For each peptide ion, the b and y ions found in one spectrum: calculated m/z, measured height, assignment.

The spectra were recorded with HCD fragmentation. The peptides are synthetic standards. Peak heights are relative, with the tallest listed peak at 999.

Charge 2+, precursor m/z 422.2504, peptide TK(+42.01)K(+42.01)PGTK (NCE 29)
147.1128 330 y1
248.1605 80 y2
272.1605 360 b2
305.1819 130 y3
371.7265 180 y6^2
402.2347 899 y4
442.2660 310 b3
572.3402 999 y5
742.4457 150 y6

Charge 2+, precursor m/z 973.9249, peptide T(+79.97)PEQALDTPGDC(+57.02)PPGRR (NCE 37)
175.1190 310 y1
506.2431 140 y9^2
556.7669 729 y10^2
582.3470 200 y5
742.3777 999 y6
770.3702 180 y14^2
834.8915 120 y15^2
883.4180 669 y16^2
1011.4789 190 y9
1112.5266 450 y10

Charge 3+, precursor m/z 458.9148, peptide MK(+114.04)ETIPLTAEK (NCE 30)
147.1128 110 y1
276.1554 70 y2
302.6416 30 b4^2
329.6921 749 y6^2
347.1925 120 y3
374.1856 70 b2
407.7100 10 b6^2
448.2402 490 y4
503.2282 80 b3
561.3243 280 y5
604.2759 380 b4
658.3770 999 y6
717.3600 200 b5

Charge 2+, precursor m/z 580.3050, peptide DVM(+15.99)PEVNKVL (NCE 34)
132.1019 210 y1
215.1026 999 b2
231.1703 160 y2
359.2653 120 y3
362.1380 819 b3
399.7396 130 y7^2
473.2573 150 y8^2
473.3082 110 y4
572.3766 110 y5
588.2334 90 b5
687.3018 100 b6
701.4192 70 y6
798.4720 939 y7
801.3447 30 b7
929.4397 30 b8
945.5074 90 y8
1028.5081 60 b9

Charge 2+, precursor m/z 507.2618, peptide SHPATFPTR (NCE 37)
175.1190 50 y1
225.0982 689 b2
322.1510 10 b3
373.2194 60 y3
395.2163 20 y7^2
520.2878 40 y4
621.3355 90 y5
692.3726 100 y6
789.4254 999 y7

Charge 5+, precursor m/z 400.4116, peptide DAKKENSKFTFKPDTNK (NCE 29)
147.1128 190 y1
181.6053 10 y3^2
187.0713 80 b2
222.1343 40 b4^2
261.1557 110 y2
286.6556 20 b5^2
287.6452 360 y5^2
301.1628 40 b8^3
315.1663 20 b3
317.5029 30 y8^3
350.1856 70 b9^3
351.6927 110 y6^2
362.2034 280 y3
366.5257 50 y9^3
383.8681 20 b10^3
387.1931 40 b7^2
425.2269 190 y7^2
438.2347 80 y11^3
443.2613 40 b4
451.2405 240 b8^2
475.7507 440 y8^2
476.2490 350 y12^3
477.2303 180 y4
507.9402 60 b13^3
519.2632 60 y13^3
524.7747 40 b9^2
546.2825 80 b14^3
549.2849 230 y9^2
561.9615 220 y14^3
572.3038 50 b5
574.2831 999 y5
575.2986 260 b10^2
579.9651 80 b15^3
604.6599 50 y15^3
648.8328 50 b11^2
702.3781 140 y6
712.8802 30 b12^2
773.3788 30 b7
849.4465 40 y7

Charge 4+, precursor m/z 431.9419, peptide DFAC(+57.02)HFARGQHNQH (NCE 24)
156.0768 100 y1
263.1026 60 b2
398.1783 20 y3
411.1991 130 y10^3
464.5427 220 y11^3
474.2314 40 y8^2
488.2217 999 y12^3
537.2445 90 y13^3
547.7656 80 y9^2
616.2950 140 y10^2

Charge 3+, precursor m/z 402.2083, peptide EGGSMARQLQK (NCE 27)
147.1128 240 y1
275.1714 60 y2
336.7112 130 y5^2
372.2298 989 y6^2
388.2554 30 y3
437.7500 999 y7^2
465.7267 20 b9^2
481.2660 619 y8^2
509.7768 849 y9^2
516.3140 20 y4
538.2875 599 y10^2
672.4152 10 y5
743.4523 50 y6
930.4462 30 b9

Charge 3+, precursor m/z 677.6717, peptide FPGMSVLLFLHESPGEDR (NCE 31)
175.1190 383 y1
245.1284 200 b2
290.1459 67 y2
302.1499 166 b3
463.7018 366 y8^2
520.2438 67 y9^2
573.2627 383 y5
593.7780 183 y10^2
650.3200 383 y11^2
660.2947 599 y6
706.8621 383 y12^2
756.3963 283 y13^2
789.3373 533 y7
799.9123 632 y14^2
845.4590 166 b8
865.4326 333 y15^2
893.9432 999 y16^2
926.3962 682 y8
942.4697 300 y17^2
1039.4803 250 y9
1186.5487 283 y10
1299.6328 67 y11

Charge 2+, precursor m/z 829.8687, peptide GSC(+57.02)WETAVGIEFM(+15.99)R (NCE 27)
175.1190 60 y1
305.0914 170 b3
322.1544 40 y2
469.2228 110 y3
491.1707 50 b4
598.2654 320 y4
620.2133 80 b5
711.3494 110 y5
721.2610 40 b6
768.3709 999 y6
792.2981 90 b7
801.3580 60 y13^2
867.4393 500 y7
891.3665 110 b8
938.4764 280 y8
948.3880 30 b9
1039.5240 500 y9
1061.4720 10 b10
1168.5667 340 y10
1354.6460 160 y11